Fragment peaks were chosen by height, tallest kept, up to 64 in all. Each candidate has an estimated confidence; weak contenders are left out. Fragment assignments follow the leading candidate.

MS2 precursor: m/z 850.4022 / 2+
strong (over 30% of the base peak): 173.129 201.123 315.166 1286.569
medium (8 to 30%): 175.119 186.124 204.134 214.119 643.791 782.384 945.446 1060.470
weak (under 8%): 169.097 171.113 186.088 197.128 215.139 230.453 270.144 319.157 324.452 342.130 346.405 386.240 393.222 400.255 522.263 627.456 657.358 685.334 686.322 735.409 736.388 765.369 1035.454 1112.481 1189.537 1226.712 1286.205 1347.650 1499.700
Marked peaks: {"y1 +R": 175.119, "y3 +AF": 393.222, "y4 +E": 522.263, "y5 +Y": 685.334, "y6 +P": 782.384, "y7 +Y": 945.446, "y8 +D": 1060.470, "y9 +E": 1189.537, "y10 +P": 1286.569, "y10++": 643.791, "y12 +NV": 1499.700, "b2 +TV": 201.123, "b3 +N": 315.166, "y6-NH3": 765.369, "a2": 173.129, "int. VN-CO": 186.124, "int. VP": 197.128, "int. VN": 214.119, "int. PED": 342.130}
Possible identities:
- TVNVPEDYPYEAFR (99%)
Modified residues: none | Elemental formula: C78H110N18O25 | Calculated mass: 1698.7890 Da | Mass error: +0.5 ppm | From protein: Vitamin B12-dependent ribonucleotide reductase (nrdJ, Q1LLG7) | Protein's organism: Cupriavidus metallidurans

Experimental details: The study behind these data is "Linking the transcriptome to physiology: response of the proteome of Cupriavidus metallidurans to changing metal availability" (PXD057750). Sampled organism(s): Cupriavidus metallidurans CH34. Sample conditions: medium: Tris-buffered mineral salt medium with sodium gluconate. The protease used was trypsin. Recorded with HCD fragmentation (instrument: Orbitrap Exploris 480).